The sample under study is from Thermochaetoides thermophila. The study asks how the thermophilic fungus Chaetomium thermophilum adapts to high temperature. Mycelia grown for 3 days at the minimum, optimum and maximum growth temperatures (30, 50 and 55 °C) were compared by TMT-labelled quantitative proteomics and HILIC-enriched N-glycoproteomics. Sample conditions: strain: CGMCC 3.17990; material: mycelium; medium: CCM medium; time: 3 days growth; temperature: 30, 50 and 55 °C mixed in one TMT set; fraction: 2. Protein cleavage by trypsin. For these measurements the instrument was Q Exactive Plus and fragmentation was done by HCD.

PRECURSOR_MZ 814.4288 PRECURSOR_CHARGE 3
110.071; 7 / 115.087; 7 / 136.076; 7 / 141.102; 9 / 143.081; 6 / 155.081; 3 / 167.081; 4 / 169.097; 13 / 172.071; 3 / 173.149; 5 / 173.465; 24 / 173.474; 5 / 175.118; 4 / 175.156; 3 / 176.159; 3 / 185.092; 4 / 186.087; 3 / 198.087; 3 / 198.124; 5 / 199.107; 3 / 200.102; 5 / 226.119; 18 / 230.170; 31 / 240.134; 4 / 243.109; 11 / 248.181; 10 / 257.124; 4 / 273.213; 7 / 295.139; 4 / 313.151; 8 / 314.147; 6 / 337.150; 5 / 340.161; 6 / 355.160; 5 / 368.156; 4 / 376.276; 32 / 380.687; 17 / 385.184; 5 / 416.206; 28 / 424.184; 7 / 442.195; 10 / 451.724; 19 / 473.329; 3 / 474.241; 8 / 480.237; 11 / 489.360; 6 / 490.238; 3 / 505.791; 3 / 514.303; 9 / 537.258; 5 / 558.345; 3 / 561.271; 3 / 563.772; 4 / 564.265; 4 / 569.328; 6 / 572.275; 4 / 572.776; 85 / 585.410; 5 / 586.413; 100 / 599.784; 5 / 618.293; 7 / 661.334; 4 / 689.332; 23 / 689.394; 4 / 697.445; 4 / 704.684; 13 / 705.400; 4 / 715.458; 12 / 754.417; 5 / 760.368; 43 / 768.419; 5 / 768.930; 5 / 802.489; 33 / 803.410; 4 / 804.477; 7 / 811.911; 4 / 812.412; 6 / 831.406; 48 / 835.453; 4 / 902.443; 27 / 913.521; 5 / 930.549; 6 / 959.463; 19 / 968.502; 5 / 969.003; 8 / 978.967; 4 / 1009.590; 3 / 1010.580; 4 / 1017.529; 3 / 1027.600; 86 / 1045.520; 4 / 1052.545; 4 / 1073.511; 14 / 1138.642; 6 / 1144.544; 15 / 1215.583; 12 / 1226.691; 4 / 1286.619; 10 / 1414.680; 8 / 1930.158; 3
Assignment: [TMT6plex]-EDSGAAAAGNAAAQPQSEPLK[TMT6plex] [confident]
Precursor mass error: +1.9 ppm; Explained intensity: 61%; Bonds covered: 19 of 20; Protein match: RRM domain-containing protein (CTHT_0034440, G0S6C7); Position in protein: 183-203; Species: Chaetomium thermophilum; Order not shown by the fragments: E1-D2
Fragment ions: 115.09 int(AA-CO) | 143.08 int(AA) | 172.07 int(GN) | 186.09 int(NA) | 198.12 int(QP-CO) | 200.10 int(AQ) | 226.12 int(QP) | 230.17 cleaved tag | 243.11 int(AGN) | 257.12 int(NAA) | 295.14 int(PQS-H2O) | 313.15 int(PQS) | 314.15 int(AAGN) | 376.28 y1 | 442.20 int(PQSE) | 474.24 b2 | 489.36 y2 | 505.79 y7-NH3^2 | 514.30 y7^2 | 561.27 b3 | 569.33 y8-H2O^2 | 586.41 y3 | 618.29 b4 | 661.33 a5 | 689.33 b5 | 697.45 y4-H2O | 715.46 y4 | 760.37 b6 | 802.49 y5 | 803.41 a7 | 831.41 b7 | 902.44 b8 | 913.52 y6-NH3 | 930.55 y6 | 959.46 b9 | 1009.59 y7-H2O | 1010.58 y7-NH3 | 1027.60 y7 | 1073.51 b10 | 1138.64 y8-NH3 | 1144.54 b11 | 1215.58 b12 | 1226.69 y9 | 1286.62 b13 | 1414.68 b14